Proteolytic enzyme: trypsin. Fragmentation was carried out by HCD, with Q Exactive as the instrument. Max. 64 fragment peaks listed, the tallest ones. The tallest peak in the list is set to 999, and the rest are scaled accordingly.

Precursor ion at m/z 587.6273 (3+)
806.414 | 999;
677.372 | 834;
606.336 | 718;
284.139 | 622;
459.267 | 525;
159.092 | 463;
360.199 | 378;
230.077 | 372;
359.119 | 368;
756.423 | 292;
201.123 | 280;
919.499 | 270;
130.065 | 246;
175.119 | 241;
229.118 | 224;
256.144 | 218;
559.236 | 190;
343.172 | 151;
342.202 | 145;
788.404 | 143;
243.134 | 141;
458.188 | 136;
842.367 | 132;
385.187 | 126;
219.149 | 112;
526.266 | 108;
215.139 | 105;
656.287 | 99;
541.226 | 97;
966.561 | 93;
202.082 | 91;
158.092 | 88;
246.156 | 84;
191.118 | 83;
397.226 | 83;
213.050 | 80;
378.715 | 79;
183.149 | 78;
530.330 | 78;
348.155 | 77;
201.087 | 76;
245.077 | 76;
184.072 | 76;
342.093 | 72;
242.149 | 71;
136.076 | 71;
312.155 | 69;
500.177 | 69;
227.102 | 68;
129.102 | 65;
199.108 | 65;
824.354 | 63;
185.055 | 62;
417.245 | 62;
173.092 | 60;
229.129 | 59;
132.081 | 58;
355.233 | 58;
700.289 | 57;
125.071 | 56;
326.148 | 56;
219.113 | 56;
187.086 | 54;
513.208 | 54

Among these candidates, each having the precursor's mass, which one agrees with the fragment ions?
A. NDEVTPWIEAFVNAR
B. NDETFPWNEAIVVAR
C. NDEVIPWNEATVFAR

Answer A: NDEVTPWIEAFVNAR. Match counts for b and y ions: 14 for A, 4 for B and 5 for C.

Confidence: 99%
Matched peaks:
- 175.119: y1 +R
- 246.156: y2 +A
- 360.199: y3 +N
- 459.267: y4 +V
- 606.336: y5 +F
- 677.372: y6 +A
- 806.414: y7 +E
- 919.499: y8 +I
- 230.077: b2 +ND
- 359.119: b3 +E
- 458.188: b4 +V
- 559.236: b5 +T
- 656.287: b6 +P
- 842.367: b7 +W
- 158.092: y1-NH3
- 229.129: y2-NH3
- 343.172: y3-NH3
- 788.404: y7-H2O
- 213.050: b2-NH3
- 342.093: b3-NH3
- 541.226: b5-H2O
- 824.354: b7-H2O
- 202.082: a2
- 173.092: int(EA-CO)
- 191.118: int(AF-CO)
- 199.108: int(TP)
- 201.087: int(EA)
- 201.123: int(VT)
- 215.139: int(IE-CO)
- 219.113: int(AF)
- 229.118: int(EV)
- 243.134: int(IE)
- 245.077: int(DE)
- 256.144: int(PW-CO)
- 284.139: int(PW)
- 348.155: int(EAF)
- 385.187: int(TPW)
- 397.226: int(PWI)
- 526.266: int(PWIE)
- 159.092: imm. W